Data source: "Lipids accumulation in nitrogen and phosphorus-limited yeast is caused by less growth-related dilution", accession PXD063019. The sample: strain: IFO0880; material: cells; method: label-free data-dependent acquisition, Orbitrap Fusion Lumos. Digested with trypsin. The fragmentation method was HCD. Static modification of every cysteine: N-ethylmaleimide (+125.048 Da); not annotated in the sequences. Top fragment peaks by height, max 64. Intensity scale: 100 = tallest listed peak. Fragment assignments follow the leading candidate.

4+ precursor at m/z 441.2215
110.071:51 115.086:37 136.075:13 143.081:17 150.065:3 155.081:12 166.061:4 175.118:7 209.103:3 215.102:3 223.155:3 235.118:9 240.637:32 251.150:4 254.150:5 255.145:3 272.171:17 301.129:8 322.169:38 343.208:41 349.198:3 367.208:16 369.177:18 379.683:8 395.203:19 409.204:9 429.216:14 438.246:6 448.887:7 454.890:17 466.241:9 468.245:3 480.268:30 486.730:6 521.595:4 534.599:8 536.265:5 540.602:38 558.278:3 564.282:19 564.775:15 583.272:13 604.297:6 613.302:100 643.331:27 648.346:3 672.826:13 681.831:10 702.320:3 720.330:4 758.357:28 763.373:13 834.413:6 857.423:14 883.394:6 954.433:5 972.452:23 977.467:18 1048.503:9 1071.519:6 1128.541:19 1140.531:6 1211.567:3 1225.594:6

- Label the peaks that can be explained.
  175.12 y1 | 272.17 y2 | 343.21 y3 | 480.27 y4 | 240.64 y4^2 | 643.33 y5 | 322.17 y5^2 | 758.36 y6 | 379.68 y6^2 | 857.42 y7 | 429.22 y7^2 | 972.45 y8 | 486.73 y8^2 | 1071.52 y9 | 536.27 y9^2 | 1128.54 y10 | 564.78 y10^2 | 1225.59 y11 | 613.30 y11^2 | 409.20 y11^3 | 681.83 y12^2 | 454.89 y12^3 | 521.60 y14^3 | 540.60 y15^3 | 564.28 y16^3 | 143.08 b2 | 255.15 y2-NH3 | 954.43 y8-H2O | 604.30 y11-H2O^2 | 672.83 y12-H2O^2 | 115.09 a2 | 155.08 int(PG) | 209.10 int(HA) | 215.10 int(VD) | 223.16 int(IH-CO) | 235.12 int(HP) | 251.15 int(IH) | 254.15 int(PGV) | 301.13 int(YH) | 369.18 int(PGVD) | 395.20 int(GSIH) | 468.25 int(PGVDV) | 583.27 int(PGVDVD) | 110.07 imm. H | 136.08 imm. Y

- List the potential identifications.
    AAGSIHPGVDVDYHAPR - near certain

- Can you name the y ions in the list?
  y1, y2, y3, y4, y5, y6, y7, y8, y9, y10, y11, y12, y14, y15 and y16.

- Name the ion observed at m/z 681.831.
  m/z: 681.831 | Ion: y12^2 | Description: the last 12 residues (HPGVDVDYHAPR), charge 2+